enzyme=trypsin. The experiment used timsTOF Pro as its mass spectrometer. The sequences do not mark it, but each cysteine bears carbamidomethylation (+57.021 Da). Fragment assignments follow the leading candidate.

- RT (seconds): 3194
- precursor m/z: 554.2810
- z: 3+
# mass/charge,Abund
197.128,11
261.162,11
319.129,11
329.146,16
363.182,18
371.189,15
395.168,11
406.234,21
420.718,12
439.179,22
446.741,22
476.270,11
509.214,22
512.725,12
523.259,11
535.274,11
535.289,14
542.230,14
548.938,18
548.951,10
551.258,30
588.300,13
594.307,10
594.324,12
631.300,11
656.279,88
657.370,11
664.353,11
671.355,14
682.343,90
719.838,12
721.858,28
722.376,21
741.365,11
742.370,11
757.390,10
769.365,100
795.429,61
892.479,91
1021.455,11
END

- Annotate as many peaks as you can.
  406.23 → y_4
535.27 → y_5 +E
682.34 → y_6 +F
795.43 → y_7 +L
892.48 → y_8 +P
446.74 → y_8++
664.35 → y_12++
721.86 → y_13++ +D
757.39 → y_14++ +A
542.23 → b_5
656.28 → b_6 +N
769.37 → b_7 +I
741.37 → a_7
261.16 → internal LF
395.17 → internal ADAH
588.30 → internal PLFET

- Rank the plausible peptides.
  1. FADAHNIPLFETSAK (very strong)

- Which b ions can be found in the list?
  b5, b6 and b7.